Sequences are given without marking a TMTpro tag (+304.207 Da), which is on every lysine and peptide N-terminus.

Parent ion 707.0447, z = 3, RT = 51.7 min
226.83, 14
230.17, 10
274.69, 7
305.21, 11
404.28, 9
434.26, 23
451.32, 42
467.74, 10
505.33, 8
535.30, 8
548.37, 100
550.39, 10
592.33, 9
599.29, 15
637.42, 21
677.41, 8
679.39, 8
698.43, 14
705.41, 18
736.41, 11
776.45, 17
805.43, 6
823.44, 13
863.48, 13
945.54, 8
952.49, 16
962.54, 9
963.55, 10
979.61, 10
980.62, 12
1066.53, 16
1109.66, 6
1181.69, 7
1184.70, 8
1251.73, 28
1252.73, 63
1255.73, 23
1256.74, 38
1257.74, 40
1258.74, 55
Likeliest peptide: VTSSGSENMTSSVPK (confident, 99%)
Modified residues: only the fixed ones
Elemental formula: C76[13C]14H153N19[15N]4O32S
Calculated monoisotopic mass: 2118.1124 Da
Matched intensity: 33%
From protein: Xaa-Pro aminopeptidase (pepP, Q6MR92)
Protein positions: 414-428
Protein's organism: Bdellovibrio bacteriovorus
Order not shown by the fragments: M9-V13
Fragment annotation: 548.37 is y2 | 451.32 is y1 | 1066.53 is b8 | 952.49 is b7 | 823.44 is b6 | 736.41 is b5 | 305.21 is tag ion | 404.28 is b1 | 679.39 is b4 | 505.33 is b2 | 274.69 is y2^2+ | 805.43 is b6-18
Probable co-eluting peptide: ETGIASVK/2 at m/z 706.93, with 535.30 is b2 | 550.39 is y2 | 592.33 is b3 | 637.42 is y3 | 705.41 is b4 | 776.45 is b5 | 863.48 is b6 | 962.54 is b7 | 979.61 is y7

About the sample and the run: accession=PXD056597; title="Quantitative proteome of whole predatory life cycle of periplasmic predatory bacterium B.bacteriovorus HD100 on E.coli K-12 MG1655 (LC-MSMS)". The sample is from Bdellovibrio bacteriovorus HD100. Experimental condition: strain: HD100 and K-12 MG1655; material: cell pellet; genotype: wild type; medium: Ca/HEPES buffer. The proteins underwent trypsin digestion. Instrument of acquisition: Orbitrap Fusion Lumos.